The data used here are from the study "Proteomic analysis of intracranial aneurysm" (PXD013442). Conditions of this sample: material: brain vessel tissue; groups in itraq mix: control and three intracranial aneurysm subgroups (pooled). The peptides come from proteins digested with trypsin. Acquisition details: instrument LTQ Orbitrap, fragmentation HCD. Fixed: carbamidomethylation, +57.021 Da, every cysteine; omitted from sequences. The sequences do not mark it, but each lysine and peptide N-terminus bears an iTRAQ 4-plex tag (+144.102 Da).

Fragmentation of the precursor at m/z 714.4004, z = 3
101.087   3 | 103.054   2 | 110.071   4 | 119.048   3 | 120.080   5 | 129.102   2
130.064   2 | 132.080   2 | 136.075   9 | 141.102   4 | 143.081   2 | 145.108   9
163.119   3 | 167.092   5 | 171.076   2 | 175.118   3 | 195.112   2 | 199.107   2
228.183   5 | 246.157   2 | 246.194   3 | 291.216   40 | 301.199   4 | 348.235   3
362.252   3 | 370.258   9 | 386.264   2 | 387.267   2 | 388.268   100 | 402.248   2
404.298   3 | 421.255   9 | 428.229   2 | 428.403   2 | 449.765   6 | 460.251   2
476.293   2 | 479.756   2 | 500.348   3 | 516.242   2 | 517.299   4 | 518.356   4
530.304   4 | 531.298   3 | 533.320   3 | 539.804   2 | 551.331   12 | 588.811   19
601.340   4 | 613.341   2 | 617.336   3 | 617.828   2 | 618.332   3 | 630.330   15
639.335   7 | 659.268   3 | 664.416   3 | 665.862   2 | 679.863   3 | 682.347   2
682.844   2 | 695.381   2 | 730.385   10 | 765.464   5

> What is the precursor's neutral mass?
2140.179 Da, calculated as (m/z − 1.00728) × 3.

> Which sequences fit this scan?
TKPPEGYDTVTLYPK
ID confidence: very strong, 99%

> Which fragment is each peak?
136.075	Y immonium
145.108	tag ion
195.112	int. PP
246.157	b(1)+
291.216	y(1)+
370.258	y(2)-H2O+
388.268	y(2)+
421.255	b(5)++
449.765	b(6)++
500.348	b(2)-H2O+
518.356	b(2)+
531.298	b(7)++
533.320	y(3)-H2O+
551.331	y(3)+
588.811	b(8)++
630.330	b(9)-H2O++
639.335	b(9)++
659.268	int. PPEGYD
664.416	y(4)+
679.863	b(10)-H2O++
730.385	b(11)-H2O++
765.464	y(5)+

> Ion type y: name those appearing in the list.
y1, y2, y3, y4 and y5.

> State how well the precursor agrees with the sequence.
Theoretical m/z 714.4000; mass error +0.6 ppm.

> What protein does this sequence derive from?
PDZ and LIM domain protein 3 (PDLIM3, Q53GG5), residues 349 to 363.